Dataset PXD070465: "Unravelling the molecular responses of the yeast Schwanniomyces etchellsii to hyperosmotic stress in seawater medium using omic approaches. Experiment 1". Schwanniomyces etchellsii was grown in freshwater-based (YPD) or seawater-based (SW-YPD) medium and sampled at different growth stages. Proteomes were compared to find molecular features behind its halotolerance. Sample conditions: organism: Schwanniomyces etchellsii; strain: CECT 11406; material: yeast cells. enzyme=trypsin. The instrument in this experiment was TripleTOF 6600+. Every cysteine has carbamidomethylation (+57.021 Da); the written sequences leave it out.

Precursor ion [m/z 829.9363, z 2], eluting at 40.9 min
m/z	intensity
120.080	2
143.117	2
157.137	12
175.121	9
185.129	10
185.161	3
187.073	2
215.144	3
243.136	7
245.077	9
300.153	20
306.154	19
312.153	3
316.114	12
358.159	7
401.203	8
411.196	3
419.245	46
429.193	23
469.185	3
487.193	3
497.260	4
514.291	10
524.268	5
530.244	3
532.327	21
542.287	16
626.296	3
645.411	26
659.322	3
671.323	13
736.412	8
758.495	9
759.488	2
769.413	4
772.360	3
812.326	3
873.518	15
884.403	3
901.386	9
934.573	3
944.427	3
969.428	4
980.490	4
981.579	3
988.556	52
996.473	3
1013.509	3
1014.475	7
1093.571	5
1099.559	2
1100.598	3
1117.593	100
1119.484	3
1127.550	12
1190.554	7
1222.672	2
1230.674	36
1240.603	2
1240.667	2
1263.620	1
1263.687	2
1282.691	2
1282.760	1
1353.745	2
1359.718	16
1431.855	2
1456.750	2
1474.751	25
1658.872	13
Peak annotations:
175.121 → y1
306.154 → y2
419.245 → y3
532.327 → y4
645.411 → y5
758.495 → y6
873.518 → y7
988.556 → y8
1117.593 → y9
1230.674 → y10
1359.718 → y11
1474.751 → y12
185.129 → b2
300.153 → b3
429.193 → b4
542.287 → b5
671.323 → b6
901.386 → b8
1014.475 → b9
1127.550 → b10
1456.750 → y12-H2O
524.268 → b5-H2O
401.203 → a4
514.291 → a5
1099.559 → a10
1658.872 → p
187.073 → internal AD
243.136 → internal EL
245.077 → internal DE
316.114 → internal ADE
358.159 → internal DEL
Matches:
#1 LADELEDDLLIIMR, high, 99%
PTMs: none
Chemical formula: C72H123N17O25S
Calculated mass: 1657.8597 Da
Explained intensity: 81%
Bond coverage: 12 of 13
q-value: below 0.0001
Precursor neutral mass: 1657.858 Da
Order not shown by the fragments: L1-A2